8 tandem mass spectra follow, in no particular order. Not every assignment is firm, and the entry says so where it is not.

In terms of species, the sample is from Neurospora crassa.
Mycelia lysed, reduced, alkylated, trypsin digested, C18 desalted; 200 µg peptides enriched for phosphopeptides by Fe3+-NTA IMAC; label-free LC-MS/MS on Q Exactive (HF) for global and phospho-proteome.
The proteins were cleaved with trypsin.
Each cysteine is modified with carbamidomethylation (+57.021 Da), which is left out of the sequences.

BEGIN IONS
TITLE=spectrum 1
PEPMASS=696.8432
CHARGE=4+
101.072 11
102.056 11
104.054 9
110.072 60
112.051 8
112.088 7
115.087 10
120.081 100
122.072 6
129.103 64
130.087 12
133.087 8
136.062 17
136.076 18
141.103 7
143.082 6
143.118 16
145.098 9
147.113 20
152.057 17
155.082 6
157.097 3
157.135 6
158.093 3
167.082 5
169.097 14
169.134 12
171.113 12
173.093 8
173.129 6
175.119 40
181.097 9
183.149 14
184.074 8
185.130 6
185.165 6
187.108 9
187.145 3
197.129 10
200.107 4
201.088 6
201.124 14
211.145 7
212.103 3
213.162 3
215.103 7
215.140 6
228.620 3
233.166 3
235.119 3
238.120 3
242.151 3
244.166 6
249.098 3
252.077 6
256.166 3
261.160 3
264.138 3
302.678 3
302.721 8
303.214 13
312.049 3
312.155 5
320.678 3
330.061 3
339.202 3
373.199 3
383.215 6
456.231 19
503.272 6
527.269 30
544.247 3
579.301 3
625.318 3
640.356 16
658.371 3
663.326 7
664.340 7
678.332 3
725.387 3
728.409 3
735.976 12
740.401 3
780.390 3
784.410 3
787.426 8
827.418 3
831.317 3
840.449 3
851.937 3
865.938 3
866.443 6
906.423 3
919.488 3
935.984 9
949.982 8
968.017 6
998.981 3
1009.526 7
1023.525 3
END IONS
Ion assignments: 175.119 y(1) +R, 200.107 y(3)(2+) +HS, 456.231 y(4) +G, 228.620 y(4)(2+), 527.269 y(5) +A, 264.138 y(5)(2+), 640.356 y(6) +L, 320.678 y(6)(2+), 787.426 y(7) +F, 740.401 y(14)(2+), 840.449 y(16)(2+) +LS, 919.488 y(18)(2+) +GT, 968.017 y(19)(2+) +P, 625.318 b(5), 998.981 b(19)(2+), 158.093 y(1)-NH3, 373.199 b(3)-H2O, 831.317 b(7)-H2O, 865.938 b(17)-H3PO4(2+), 906.423 b(17)-NH3(2+), 949.982 b(19)-H3PO4(2+), 1023.525 b(20)-H3PO4(2+), 242.151 internal LAG, 110.072 immonium H, 112.088 immonium R-NH3, 120.081 immonium F, 866.443 b(17)-H3PO4(2+) isotope
Candidate: RFSSFGS[Phospho]PGTLSPRPSSPAFLAGHSR with an M+1 precursor [weak, 55%]; else RFS[Phospho]SFGSPGTLSPRPSSPAFLAGHSR with an M+1 precursor [very weak, 20%]; else RFSS[Phospho]FGSPGTLSPRPSSPAFLAGHSR with an M+1 precursor [very weak, 15%]

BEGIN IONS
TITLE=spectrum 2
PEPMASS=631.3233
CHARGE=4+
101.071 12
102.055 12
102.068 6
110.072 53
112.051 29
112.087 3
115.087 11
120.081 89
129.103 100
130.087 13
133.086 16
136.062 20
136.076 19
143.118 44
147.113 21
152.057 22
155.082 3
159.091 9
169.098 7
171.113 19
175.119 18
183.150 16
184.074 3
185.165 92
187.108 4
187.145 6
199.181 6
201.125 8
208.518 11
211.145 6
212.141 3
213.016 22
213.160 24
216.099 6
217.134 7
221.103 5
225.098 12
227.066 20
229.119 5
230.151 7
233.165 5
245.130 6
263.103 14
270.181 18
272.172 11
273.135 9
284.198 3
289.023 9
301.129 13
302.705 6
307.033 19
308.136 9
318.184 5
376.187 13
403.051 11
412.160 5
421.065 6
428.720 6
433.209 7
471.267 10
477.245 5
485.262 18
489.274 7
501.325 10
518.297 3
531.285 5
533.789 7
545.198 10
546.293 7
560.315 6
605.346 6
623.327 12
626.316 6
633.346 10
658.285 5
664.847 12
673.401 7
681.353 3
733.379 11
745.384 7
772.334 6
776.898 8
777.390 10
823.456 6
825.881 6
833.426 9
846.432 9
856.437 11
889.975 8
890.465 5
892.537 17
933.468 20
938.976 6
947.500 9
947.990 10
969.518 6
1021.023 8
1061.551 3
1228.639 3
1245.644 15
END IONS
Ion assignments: 175.119 y(1) +R, 272.172 y(2) +P, 745.384 y(6), 846.432 y(7) +T, 933.468 y(8) +S, 1061.551 y(9) +K, 531.285 y(9)(2+), 1245.644 y(11) +PS, 623.327 y(11)(2+), 825.881 y(14)(2+) +SHT[Phospho], 626.316 y(16)(3+) +LI, 213.160 b(2) +VL, 270.181 b(3) +G, 664.847 y(12)-H3PO4(2+), 733.379 y(13)-H3PO4(2+), 776.898 y(14)-H3PO4(2+), 833.426 y(15)-H3PO4(2+), 889.975 y(16)-H3PO4(2+), 1021.023 y(18)-H3PO4(2+), 185.165 a(2), 284.198 internal LGL, 318.184 internal GLF, 376.187 internal LFD, 433.209 internal GLFD, 489.274 internal LFDL, 102.055 immonium E, 110.072 immonium H, 112.087 immonium R-NH3, 120.081 immonium F
Candidate: VLGLFDLISHT[Phospho]PSKSTDETKPR with an M+1 precursor [very strong, 98%]

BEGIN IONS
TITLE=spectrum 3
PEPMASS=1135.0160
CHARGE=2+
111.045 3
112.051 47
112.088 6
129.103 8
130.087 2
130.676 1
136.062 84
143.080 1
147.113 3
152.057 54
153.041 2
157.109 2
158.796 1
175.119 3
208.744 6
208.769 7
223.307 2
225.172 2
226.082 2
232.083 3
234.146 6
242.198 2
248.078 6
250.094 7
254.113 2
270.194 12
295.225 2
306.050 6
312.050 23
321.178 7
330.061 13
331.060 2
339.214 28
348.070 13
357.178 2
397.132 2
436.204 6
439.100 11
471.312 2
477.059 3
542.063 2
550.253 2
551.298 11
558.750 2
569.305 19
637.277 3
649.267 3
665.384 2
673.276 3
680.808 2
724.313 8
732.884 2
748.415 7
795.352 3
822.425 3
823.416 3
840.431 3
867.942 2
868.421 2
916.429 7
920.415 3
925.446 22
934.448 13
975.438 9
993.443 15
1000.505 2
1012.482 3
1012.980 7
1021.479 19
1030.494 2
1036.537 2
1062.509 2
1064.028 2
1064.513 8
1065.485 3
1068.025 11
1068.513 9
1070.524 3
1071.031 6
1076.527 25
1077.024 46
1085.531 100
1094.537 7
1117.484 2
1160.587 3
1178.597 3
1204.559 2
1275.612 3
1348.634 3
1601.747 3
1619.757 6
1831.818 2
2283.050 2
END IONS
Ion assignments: 147.113 y(1) +K, 234.146 y(2) +S, 321.178 y(3) +S, 436.204 y(4) +D, 550.253 y(5) +N, 637.277 y(6) +S, 724.313 y(7) +S, 795.352 y(8) +A, 993.443 y(10) +PT, 1348.634 y(15), 1619.757 y(17) +RD, 1831.818 y(19) +PD, 916.429 y(19)(2+), 270.194 b(2) +RL, 649.267 b(5) +S[Phospho]PD, 920.415 b(7) +RD, 1204.559 b(11), 129.103 y(1)-H2O, 130.087 y(1)-NH3, 975.438 y(10)-H2O, 1601.747 y(17)-H2O, 339.214 b(3)-H3PO4, 551.298 b(5)-H3PO4, 822.425 b(7)-H3PO4, 867.942 b(18)-H3PO4(2+), 925.446 b(19)-H3PO4(2+), 1012.482 b(21)-H3PO4(2+), 242.198 a(2), 1085.531 precursor-H3PO4(2+), 357.178 internal PTAS, 112.088 immonium R-NH3, 1012.980 b(21)-H3PO4(2+) isotope
Candidate: RLS[Phospho]PDRDAAAAAPTASSNDSSK with an M+1 precursor [very strong, 99%]

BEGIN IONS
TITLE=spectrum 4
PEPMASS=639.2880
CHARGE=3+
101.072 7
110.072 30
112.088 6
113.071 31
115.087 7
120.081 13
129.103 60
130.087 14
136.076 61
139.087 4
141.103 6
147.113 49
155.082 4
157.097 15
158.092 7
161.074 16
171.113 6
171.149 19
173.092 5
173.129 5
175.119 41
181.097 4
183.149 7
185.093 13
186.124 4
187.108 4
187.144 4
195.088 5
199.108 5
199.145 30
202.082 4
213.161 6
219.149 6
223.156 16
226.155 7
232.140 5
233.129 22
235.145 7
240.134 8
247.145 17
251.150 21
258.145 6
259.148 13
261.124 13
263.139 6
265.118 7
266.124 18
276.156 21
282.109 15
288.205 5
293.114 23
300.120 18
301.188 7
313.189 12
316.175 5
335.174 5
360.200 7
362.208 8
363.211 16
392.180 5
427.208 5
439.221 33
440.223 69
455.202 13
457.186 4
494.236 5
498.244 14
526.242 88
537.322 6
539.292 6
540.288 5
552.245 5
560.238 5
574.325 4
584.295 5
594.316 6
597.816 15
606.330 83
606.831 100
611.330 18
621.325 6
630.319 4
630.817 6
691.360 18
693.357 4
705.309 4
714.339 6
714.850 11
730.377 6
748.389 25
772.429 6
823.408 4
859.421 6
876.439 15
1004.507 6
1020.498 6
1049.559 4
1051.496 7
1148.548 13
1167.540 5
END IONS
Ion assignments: 175.119 y(1) +R, 232.140 y(2) +G, 360.200 y(3) +Q, 594.316 y(5) +PH, 691.360 y(6) +P, 748.389 y(7) +G, 876.439 y(8) +Q, 1004.507 y(9) +Q, 584.295 y(10)(2+) +Y, 714.339 y(12)(2+) +PY, 158.092 y(1)-NH3, 859.421 y(8)-NH3, 494.236 y(9)-NH3(2+), 161.074 a(2), 101.072 immonium Q, 110.072 immonium H, 112.088 immonium R-NH3, 136.076 immonium Y
Candidate: GMPSDPYYQQGPPHQGR with an M+1 precursor [very strong, 98%]

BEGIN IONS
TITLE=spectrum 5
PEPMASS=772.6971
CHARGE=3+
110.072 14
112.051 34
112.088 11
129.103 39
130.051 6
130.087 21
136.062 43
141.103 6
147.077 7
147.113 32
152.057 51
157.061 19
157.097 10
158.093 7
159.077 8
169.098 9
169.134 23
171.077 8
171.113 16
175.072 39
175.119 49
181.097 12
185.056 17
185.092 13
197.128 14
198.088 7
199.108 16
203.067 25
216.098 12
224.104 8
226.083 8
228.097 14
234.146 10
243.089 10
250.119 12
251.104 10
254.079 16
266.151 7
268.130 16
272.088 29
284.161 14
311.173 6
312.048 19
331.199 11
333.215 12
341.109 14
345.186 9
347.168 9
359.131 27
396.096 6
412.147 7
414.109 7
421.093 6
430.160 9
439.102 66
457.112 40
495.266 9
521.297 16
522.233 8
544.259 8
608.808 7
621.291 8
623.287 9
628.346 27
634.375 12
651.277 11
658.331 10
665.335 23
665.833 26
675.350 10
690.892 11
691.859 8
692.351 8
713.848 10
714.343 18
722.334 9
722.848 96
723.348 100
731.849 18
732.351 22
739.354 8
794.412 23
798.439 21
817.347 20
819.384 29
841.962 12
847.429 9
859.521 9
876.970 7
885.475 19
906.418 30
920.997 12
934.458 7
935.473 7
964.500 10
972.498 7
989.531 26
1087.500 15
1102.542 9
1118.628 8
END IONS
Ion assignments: 147.113 y(1) +K, 333.215 y(3) +SV, 521.297 y(5) +ST, 634.375 y(6) +L, 859.521 y(8) +PK, 847.429 y(15)(2+), 934.458 y(17)(2+) +SS, 203.067 b(2) +DS, 129.103 y(1)-H2O, 130.087 y(1)-NH3, 798.439 y(15)-H3PO4(2+), 841.962 y(16)-H3PO4(2+), 885.475 y(17)-H3PO4(2+), 920.997 y(18)-H3PO4(2+), 964.500 y(19)-H3PO4(2+), 185.056 b(2)-H2O, 272.088 b(3)-H2O, 430.160 b(5)-H2O, 175.072 a(2), 112.088 immonium R-NH3
Candidate: DSSSASSPTRPSES[Phospho]PKLSTSVK with an M+1 precursor [strong, 85%]; else DSSSASSPTRPS[Phospho]ESPKLSTSVK with an M+1 precursor [very weak, 10%]

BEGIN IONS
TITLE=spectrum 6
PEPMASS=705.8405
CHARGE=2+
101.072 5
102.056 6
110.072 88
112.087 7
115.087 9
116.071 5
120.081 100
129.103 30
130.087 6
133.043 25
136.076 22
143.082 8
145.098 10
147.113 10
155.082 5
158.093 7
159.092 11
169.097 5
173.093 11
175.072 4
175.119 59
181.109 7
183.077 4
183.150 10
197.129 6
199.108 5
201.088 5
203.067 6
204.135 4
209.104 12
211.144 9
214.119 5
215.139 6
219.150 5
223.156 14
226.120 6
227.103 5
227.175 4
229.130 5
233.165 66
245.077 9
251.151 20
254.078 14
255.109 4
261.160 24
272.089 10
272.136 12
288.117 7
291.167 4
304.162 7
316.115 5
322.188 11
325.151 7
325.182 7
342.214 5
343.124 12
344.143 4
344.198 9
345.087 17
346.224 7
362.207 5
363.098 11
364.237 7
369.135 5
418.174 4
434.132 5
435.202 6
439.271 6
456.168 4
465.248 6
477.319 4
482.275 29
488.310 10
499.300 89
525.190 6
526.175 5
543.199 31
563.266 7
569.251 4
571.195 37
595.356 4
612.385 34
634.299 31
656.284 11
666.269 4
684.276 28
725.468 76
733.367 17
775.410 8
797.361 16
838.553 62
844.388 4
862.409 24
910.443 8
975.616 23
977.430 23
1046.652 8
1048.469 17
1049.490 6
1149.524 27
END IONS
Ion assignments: 175.119 y(1) +R, 304.162 y(2) +E, 435.202 y(3) +M, 563.266 y(4) +Q, 634.299 y(5) +A, 733.367 y(6) +V, 862.409 y(7) +E, 977.430 y(8) +D, 1048.469 y(9) +A, 1149.524 y(10) +T, 261.160 b(2) +FL, 362.207 b(3) +T, 158.093 y(1)-NH3, 418.174 y(3)-NH3, 344.198 b(3)-H2O, 233.165 a(2), 288.117 internal TAD, 316.115 internal ADE, 344.143 internal DEV, 101.072 immonium Q, 102.056 immonium E, 112.087 immonium R-NH3, 120.081 immonium F
Candidate: FLTADEVAQMER with an M+1 precursor [very strong, 99%]

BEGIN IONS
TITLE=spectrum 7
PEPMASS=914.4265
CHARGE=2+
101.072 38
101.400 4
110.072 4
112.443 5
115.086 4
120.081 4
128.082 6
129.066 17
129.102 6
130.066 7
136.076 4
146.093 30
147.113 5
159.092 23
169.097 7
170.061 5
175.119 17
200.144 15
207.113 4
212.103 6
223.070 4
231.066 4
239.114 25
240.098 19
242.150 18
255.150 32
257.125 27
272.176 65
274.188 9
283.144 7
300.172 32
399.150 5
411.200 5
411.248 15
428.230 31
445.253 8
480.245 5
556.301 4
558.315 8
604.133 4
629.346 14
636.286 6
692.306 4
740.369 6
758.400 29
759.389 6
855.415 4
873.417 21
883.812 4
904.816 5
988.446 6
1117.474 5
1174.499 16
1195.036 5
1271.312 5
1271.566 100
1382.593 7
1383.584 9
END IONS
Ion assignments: 175.119 y(1) +R, 274.188 y(2) +V, 411.248 y(3) +H, 558.315 y(4) +F, 629.346 y(5) +A, 758.400 y(6) +E, 873.417 y(7) +D, 988.446 y(8) +D, 1117.474 y(9) +E, 1174.499 y(10) +G, 1271.566 y(11) +P, 636.286 y(11)(2+), 300.172 b(2) +WL, 428.230 b(3) +Q, 855.415 y(7)-H2O, 1382.593 y(12)-NH3, 411.200 b(3)-NH3, 272.176 a(2), 242.150 internal LQ, 257.125 internal QQ, 399.150 internal PGED, 101.072 immonium Q, 110.072 immonium H, 120.081 immonium F, 159.092 immonium W
Candidate: WLQQPGEDDEAFHVR with an M+1 precursor [very strong, 98%]

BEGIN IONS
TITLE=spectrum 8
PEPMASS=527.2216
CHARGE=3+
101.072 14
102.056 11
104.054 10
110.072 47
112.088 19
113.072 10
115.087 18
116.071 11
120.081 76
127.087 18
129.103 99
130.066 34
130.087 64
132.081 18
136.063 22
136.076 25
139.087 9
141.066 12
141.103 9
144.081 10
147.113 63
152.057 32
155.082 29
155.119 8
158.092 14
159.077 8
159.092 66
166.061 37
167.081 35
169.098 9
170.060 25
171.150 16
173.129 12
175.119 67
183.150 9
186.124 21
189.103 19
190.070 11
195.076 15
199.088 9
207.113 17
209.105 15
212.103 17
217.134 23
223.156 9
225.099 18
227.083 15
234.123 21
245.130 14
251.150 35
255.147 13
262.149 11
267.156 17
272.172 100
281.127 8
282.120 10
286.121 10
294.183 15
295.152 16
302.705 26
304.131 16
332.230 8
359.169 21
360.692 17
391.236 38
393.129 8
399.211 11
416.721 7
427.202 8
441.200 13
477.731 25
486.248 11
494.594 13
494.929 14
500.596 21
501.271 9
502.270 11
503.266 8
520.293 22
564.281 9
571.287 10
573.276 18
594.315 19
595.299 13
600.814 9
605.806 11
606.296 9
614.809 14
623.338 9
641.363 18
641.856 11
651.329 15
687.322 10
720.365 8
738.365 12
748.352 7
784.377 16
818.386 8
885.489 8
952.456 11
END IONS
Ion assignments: 175.119 y(1) +R, 262.149 y(2) +S, 399.211 y(3) +H, 486.248 y(4) +S, 573.276 y(5) +S, 687.322 y(6) +N, 784.377 y(7) +P, 158.092 y(1)-NH3, 427.202 y(8)-H3PO4(2+), 952.456 y(9)-H3PO4, 104.054 immonium M, 110.072 immonium H, 112.088 immonium R-NH3, 159.092 immonium W
Candidate: WGPGMVS[Phospho]PNSSHSR with an M+1 precursor [very strong, 98%]